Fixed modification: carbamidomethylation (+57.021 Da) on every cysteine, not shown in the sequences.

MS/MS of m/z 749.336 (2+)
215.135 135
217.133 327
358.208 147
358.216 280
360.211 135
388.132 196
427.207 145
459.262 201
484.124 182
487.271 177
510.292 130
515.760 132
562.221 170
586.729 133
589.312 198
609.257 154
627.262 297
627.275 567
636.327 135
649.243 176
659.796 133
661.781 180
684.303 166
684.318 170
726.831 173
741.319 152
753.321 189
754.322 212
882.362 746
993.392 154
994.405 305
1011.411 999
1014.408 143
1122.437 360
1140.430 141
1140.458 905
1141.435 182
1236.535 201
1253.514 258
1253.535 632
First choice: MLLEEEY[+79.9663]YLSK (confidence 95%)
Formula: C65H101N12O24PS | Calculated mass: 1496.6510 Da | Share of listed intensity explained: 49% | Bonds covered: 6 of 10 | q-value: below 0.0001 | Source protein: Deubiquitinase MYSM1 (MYSM1, Q5VVJ2) | Residues: 68-78 | Observed mass: 1496.657 Da
What each peak is: 358.216 b3 | 510.292 y4 | 562.221 y8-NH3 2+ | 627.275 y9 2+ | 753.321 y5 | 882.362 y6 | 993.392 y7-H2O | 1011.411 y7 | 1122.437 y8-H2O | 1140.458 y8 | 1253.535 y9

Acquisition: In terms of species, the sample is from Homo sapiens. Experimental condition: strain: HEK293T; material: cell lysate; extract: TiO2 phosphopeptide enrichment. Cleaved with trypsin.